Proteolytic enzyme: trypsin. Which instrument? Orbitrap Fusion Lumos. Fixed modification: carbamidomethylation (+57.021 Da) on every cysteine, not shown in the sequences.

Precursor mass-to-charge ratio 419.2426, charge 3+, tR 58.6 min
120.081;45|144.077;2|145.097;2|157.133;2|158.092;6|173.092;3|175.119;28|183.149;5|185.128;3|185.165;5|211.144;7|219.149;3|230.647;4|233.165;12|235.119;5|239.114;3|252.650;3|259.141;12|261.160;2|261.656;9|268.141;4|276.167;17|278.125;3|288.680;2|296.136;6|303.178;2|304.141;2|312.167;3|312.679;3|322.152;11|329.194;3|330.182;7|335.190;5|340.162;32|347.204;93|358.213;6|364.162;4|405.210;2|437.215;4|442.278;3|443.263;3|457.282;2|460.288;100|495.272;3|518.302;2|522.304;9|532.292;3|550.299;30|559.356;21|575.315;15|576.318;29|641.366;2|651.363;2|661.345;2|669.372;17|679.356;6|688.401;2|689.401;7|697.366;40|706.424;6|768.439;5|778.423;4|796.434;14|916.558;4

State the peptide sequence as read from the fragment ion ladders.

The precursor at m/z 419.2426, charge 3+, has a neutral mass of 1254.706 Da.

y series read C-terminus first; origin at water plus a proton (19.018):
y1 175.119: +156.101 = R
y2 276.167: +101.048 = T
y3 347.204: +71.037 = A
y4 460.288: +113.084 = L/I
y5 559.356: +99.068 = V
y6 706.424: +147.068 = F
y8 916.558: +210.134 = possibly L/I + P
Mass difference, last y ion to MH+: 339.16 = residues left unassigned

The b series is read from the N-terminus and starts from a proton (1.007):
b(n) 340.162: +339.155 = residues left unassigned
b(n) 437.215: +97.053 = P
b(n) 550.299: +113.084 = L/I
b(n) 697.366: +147.067 = F
b(n) 796.434: +99.068 = V

Partial sequence: <339.155>PLFVLATR. Read L as L or I.

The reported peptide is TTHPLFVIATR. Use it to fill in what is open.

339.155 = TTH (calculated 339.154)
Its calculated mass is 1254.708 Da, and the precursor gives 1254.706.

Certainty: confident
Interpreted peaks:
- immonium F, 120.081
- AT-CO internal, 145.097
- IA-CO internal, 157.133
- y_1-NH3, 158.092
- AT internal, 173.092
- y_1, 175.119
- PL-CO internal, 183.149
- IA internal, 185.128
- PL internal, 211.144
- y_4^2, 230.647
- LF-CO internal, 233.165
- HP internal, 235.119
- TH internal, 239.114
- y_2-NH3, 259.141
- LF internal, 261.160
- y_2, 276.167
- a_3, 312.167
- b_3-H2O, 322.152
- y_3-H2O, 329.194
- b_3, 340.162
- y_3, 347.204
- PLF internal, 358.213
- b_4, 437.215
- y_4-H2O, 442.278
- y_4-NH3, 443.263
- PLFV internal, 457.282
- y_4, 460.288
- HPLF internal, 495.272
- a_5, 522.304
- b_5-H2O, 532.292
- b_5, 550.299
- y_5, 559.356
- a_6, 669.372
- b_6-H2O, 679.356
- y_6-NH3, 689.401
- b_6, 697.366
- y_6, 706.424
- a_7, 768.439
- b_7-H2O, 778.423
- b_7, 796.434
- y_8, 916.558